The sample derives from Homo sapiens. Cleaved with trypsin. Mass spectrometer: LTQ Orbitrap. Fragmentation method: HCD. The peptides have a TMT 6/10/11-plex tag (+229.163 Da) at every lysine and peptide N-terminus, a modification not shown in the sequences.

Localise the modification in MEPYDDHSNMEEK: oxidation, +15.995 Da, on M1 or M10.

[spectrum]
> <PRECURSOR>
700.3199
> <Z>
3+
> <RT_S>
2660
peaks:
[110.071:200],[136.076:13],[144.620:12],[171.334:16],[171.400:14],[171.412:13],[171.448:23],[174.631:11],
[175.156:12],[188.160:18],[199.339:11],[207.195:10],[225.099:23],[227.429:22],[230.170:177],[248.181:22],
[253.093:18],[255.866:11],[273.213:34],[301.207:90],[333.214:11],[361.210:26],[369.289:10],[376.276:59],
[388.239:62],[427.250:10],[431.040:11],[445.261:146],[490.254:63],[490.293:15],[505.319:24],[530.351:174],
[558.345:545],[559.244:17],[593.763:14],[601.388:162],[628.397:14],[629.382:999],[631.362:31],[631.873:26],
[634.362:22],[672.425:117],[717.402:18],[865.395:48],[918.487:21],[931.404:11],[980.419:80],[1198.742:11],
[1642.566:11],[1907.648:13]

M10 is the site: MEPYDDHSNM(ox)EEK. Looking at b2+ at 490.254, b5+ at 865.395 and b6+ at 980.419, the match is with M10, not with M1.

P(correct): 99%
Explained peaks: imm(H) (110.071) | imm(Y) (136.076) | cleaved tag (230.170) | a1+ (333.214) | b1+ (361.210) | y1+ (376.276) | b2+ (490.254) | y2+ (505.319) | b7++ (559.244) | y3+ (634.362) | y4-CH4SO+ (717.402) | b5+ (865.395) | b6+ (980.419)